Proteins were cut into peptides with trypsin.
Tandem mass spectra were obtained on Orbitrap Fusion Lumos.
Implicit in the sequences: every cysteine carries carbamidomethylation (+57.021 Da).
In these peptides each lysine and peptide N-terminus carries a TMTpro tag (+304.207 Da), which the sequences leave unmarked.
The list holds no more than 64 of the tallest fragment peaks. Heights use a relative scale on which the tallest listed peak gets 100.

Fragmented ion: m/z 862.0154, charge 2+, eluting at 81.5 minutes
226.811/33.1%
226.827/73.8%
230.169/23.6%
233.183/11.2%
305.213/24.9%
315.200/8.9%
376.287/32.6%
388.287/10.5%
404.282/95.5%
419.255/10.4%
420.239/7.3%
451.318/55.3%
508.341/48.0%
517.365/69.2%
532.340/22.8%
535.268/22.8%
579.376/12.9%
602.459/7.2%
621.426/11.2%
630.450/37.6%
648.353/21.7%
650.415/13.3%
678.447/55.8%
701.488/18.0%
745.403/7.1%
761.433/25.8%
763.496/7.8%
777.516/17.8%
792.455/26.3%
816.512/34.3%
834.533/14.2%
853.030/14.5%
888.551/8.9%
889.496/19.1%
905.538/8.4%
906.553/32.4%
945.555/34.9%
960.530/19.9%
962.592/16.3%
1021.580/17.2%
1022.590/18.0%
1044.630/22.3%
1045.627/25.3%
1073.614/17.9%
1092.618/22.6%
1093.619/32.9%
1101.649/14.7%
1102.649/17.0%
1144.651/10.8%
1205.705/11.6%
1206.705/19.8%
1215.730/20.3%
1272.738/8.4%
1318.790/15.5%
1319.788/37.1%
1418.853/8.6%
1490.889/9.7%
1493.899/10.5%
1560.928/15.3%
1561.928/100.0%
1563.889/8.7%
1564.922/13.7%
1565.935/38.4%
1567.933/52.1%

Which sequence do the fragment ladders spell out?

Precursor m/z 862.0154 at 2+ works out to 1722.016 Da neutral mass.

y ions, from the C-terminus, starting at water plus a proton (19.018):
y1 451.318: +432.300 = K(+304.21)
y2 579.376: +128.058 = Q
y3 650.415: +71.039 = A
y4 763.496: +113.081 = L/I
y5 834.533: +71.037 = A
y6 962.592: +128.059 = Q
Delta mass, final y ion to intact peptide (MH+): 760.43 = an unassigned stretch

Beginning at a proton (1.007), read the b ions from the N-terminus:
b1 420.239: +419.232 = D with the terminal +304.21
b2 535.268: +115.029 = D
b3 648.353: +113.085 = L/I
b4 761.433: +113.080 = L/I
b5 889.496: +128.063 = Q
b6 960.530: +71.034 = A
b7 1073.614: +113.084 = L/I
b8 1144.651: +71.037 = A
Whole peptide (MH+, less water) minus the last b ion: 560.36 = a gap that could be K(+304.21) + Q

For the matched peptide, DDLIQALAQK, the calculated mass is 1722.017 Da. Note that the steps do not separate L from I.

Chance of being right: 0.99
Annotation:
451.32,y(1)
579.38,y(2)
650.42,y(3)
763.50,y(4)
834.53,y(5)
962.59,y(6)
420.24,b(1)
535.27,b(2)
648.35,b(3)
761.43,b(4)
889.50,b(5)
960.53,b(6)
1073.61,b(7)
1144.65,b(8)
305.21,cleaved tag
Probable co-eluting peptide: VLLADEVGLGK, 2+, precursor 861.54. Ions: y(2) 508.34, b(2) 517.37, y(3) 621.43, b(3) 630.45, y(4) 678.45, b(4) 701.49, y(5) 777.52, b(5) 816.51, y(6) 906.55, b(6) 945.56, y(7) 1021.58, b(7) 1044.63, y(8) 1092.62, b(8) 1101.65, y(9) 1205.71, y(10) 1318.79